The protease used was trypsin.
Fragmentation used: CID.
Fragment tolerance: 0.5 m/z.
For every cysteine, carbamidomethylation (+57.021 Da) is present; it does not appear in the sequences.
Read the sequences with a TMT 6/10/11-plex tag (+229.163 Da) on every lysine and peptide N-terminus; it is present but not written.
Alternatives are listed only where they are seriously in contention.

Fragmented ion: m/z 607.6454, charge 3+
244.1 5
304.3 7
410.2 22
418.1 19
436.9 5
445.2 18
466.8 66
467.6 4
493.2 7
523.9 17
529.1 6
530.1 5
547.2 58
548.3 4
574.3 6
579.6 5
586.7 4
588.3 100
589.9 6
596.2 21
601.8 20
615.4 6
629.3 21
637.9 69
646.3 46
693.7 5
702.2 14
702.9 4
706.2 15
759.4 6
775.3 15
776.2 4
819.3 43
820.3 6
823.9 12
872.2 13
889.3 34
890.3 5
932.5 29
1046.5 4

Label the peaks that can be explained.
588.3  b(8)^2
637.9  b(9)^2
466.8  b(6)^2
547.2  y(4)
646.3  y(5)
819.3  b(5)
889.3  y(7)
932.5  b(6)
410.2  b(5)^2
601.8  p-18^3
418.1  y(3)
445.2  y(7)^2
523.9  b(7)^2
706.2  b(4)
775.3  y(6)
702.2  b(10)^2
823.9  b(12)^2
759.4  b(11)^2
529.1  y(4)-18
820.3  b(5)+i
890.3  y(7)+i
1046.5  b(7)
548.3  y(4)+i
776.2  y(6)+i

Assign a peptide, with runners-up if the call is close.
EFAELLNEVENER
Confidence in the match: 99%

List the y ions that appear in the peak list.
y3, y4, y5, y6 and y7.

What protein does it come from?
Oligophrenin-1 (Ophn1, Q99J31), residues 89 to 101.

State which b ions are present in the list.
b4, b5, b6, b7, b8, b9, b10, b11 and b12.

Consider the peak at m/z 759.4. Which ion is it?
The peak at m/z 759.4 is the ion b(11)^2, which here means the first 11 residues (EFAELLNEVEN), charge 2+.